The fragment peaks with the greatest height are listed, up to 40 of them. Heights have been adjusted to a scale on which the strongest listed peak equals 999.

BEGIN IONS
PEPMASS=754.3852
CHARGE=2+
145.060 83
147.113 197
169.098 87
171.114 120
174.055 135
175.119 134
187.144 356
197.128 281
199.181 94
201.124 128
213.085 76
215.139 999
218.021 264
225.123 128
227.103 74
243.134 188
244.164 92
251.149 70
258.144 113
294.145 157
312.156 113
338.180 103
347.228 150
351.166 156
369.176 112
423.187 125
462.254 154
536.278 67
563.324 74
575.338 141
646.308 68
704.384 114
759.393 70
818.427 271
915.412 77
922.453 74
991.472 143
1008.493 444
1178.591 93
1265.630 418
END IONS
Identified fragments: [(145.060, "int. SG"), (147.113, "y1"), (171.114, "int. GL"), (201.124, "int. IS"), (215.139, "a2"), (225.123, "b2-H2O"), (243.134, "b2"), (258.144, "int. ISG"), (312.156, "b3-H2O"), (347.228, "y3"), (369.176, "b4-H2O"), (462.254, "y4"), (575.338, "y5"), (704.384, "y6"), (818.427, "y7"), (915.412, "b8-H2O"), (991.472, "y8-NH3"), (1008.493, "y8"), (1178.591, "y10"), (1265.630, "y11")]
Candidate: EISGLW(kyn)NELDSLK
Probability correct: 90%
Modifications: oxidation to kynurenine on W6 | Elemental formula: C66H106N16O24 | Calculated monoisotopic mass: 1506.7566 Da | Precursor error: -0.5 ppm | Share of listed intensity explained: 62% | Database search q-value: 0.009 | Taxon: Homo sapiens | Measured neutral mass: 1506.756 Da

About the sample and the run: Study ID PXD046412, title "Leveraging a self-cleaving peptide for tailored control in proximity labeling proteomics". This one is from Homo sapiens. Sample details: material: cells; extract: streptavidin pull-down of biotinylated proteins. Digestion was done with trypsin. The instrument was Q Exactive HF. The peak lists were processed by MaxQuant, which moves fragments of known charge to their 1+ m/z.